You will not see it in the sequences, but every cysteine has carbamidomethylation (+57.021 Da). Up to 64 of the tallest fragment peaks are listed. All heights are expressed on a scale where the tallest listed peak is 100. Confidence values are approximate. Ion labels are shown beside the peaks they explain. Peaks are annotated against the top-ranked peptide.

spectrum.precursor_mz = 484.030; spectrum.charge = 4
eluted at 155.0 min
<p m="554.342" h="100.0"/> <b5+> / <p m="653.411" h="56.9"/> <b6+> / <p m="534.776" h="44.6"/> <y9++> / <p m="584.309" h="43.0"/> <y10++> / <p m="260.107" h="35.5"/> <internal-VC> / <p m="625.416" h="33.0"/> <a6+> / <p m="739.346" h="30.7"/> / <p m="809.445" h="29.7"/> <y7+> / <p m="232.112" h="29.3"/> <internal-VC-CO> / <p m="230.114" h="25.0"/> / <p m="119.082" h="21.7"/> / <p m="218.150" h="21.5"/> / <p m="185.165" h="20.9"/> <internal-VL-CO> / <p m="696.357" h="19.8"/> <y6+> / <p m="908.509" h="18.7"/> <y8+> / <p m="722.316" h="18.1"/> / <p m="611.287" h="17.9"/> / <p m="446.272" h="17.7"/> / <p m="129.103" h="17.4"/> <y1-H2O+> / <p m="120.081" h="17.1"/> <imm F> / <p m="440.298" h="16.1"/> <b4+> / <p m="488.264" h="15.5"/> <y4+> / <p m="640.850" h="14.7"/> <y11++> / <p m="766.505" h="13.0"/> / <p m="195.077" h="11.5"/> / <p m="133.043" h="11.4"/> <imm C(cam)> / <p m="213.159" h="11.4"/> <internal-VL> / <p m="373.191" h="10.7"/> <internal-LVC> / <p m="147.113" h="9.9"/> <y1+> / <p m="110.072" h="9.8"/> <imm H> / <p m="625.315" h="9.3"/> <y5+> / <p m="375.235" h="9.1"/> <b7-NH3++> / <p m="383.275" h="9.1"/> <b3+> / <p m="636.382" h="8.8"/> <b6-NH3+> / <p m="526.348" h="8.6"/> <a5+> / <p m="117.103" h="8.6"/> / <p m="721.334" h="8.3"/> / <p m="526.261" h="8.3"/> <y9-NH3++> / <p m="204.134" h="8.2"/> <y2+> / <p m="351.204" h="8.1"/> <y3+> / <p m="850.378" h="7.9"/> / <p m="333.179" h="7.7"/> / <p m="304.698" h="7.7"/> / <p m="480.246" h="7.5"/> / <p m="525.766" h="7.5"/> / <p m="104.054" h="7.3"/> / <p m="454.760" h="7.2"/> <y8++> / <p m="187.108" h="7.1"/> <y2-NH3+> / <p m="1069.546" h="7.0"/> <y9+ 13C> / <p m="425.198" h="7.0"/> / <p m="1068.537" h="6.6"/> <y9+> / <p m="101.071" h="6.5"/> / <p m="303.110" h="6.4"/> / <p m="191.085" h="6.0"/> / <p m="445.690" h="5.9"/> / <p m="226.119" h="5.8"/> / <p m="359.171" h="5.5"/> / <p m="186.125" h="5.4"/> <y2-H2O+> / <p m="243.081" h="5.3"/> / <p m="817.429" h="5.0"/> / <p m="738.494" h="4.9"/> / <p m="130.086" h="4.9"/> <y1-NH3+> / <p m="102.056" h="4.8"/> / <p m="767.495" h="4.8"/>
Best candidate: RLLGNVLVCVLAHHFGK
Estimated confidence: high, 99%
Other possibilities: none
Mods: only the fixed ones; Formula: C88H145N27O20S; Share of listed intensity explained: 69%; Source protein: Hemoglobin subunit beta (HBB, P68871); Species: Homo sapiens

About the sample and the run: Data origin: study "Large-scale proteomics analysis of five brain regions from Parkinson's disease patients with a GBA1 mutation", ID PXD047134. organism=Homo sapiens. The sample: material: brain tissue; clinical group: idiopathic Parkinson's disease. The digest was prepared with trypsin. Spectra from Q Exactive HF, fragmentation method HCD.